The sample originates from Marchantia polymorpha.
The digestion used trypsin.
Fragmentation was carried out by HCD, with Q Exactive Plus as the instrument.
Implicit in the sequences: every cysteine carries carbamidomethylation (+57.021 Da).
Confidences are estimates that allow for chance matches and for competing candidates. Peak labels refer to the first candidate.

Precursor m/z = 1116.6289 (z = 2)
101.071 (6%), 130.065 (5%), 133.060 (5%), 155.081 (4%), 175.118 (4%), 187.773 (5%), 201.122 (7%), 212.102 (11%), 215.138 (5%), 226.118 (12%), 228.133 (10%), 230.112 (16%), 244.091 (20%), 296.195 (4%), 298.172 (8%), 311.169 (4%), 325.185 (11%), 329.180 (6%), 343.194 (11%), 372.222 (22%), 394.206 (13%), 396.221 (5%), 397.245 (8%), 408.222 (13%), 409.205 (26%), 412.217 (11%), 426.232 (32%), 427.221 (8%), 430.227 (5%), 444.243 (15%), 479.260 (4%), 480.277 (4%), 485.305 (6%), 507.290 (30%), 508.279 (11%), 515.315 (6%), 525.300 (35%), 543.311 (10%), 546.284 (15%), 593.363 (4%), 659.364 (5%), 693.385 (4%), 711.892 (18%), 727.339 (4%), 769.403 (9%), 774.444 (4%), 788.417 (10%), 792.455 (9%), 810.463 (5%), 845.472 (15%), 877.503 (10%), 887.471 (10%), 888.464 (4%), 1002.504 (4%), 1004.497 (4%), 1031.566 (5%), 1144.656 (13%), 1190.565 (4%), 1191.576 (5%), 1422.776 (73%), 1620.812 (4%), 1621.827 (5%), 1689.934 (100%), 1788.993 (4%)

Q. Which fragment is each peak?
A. 1689.934 [y16]; 1422.776 [y13]; 525.300 [b5-H2O]; 426.232 [b4-H2O]; 711.892 [y13^2]; 230.112 [b2]; 546.284 [y5]; 444.243 [b4]; 845.472 [y16^2]; 343.194 [b3]; 412.217 [LPNS internal]; 212.102 [b2-H2O]; 325.185 [b3-H2O]; 887.471 [y8]; 788.417 [y7]; 543.311 [b5]; 792.455 [b8-H2O]; 427.221 [b4-NH3]; 298.172 [TVP internal]; 201.122 [TV internal]; 515.315 [a5]; 101.071 [a1]; 659.364 [y6]; 215.138 [TI internal]; 810.463 [b8]; 155.081 [PG internal]; 1002.504 [y9]; 1788.993 [y17]

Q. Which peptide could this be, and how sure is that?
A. QTITVPGLPPLLDVELPNSTK
Certainty: near certain, 99%
Other contenders: none

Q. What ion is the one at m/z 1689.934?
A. At m/z 1689.934 the ion is y16, which denotes the last 16 residues (PGLPPLLDVELPNSTK), charge 1+.

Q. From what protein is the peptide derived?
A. Glycosyltransferase (Mp_3g20540, A0AAF6B2Y7), residues 198 to 218.

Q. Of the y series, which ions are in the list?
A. y5, y6, y7, y8, y9, y13, y16 and y17.

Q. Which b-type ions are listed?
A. b2, b3, b4, b5 and b8.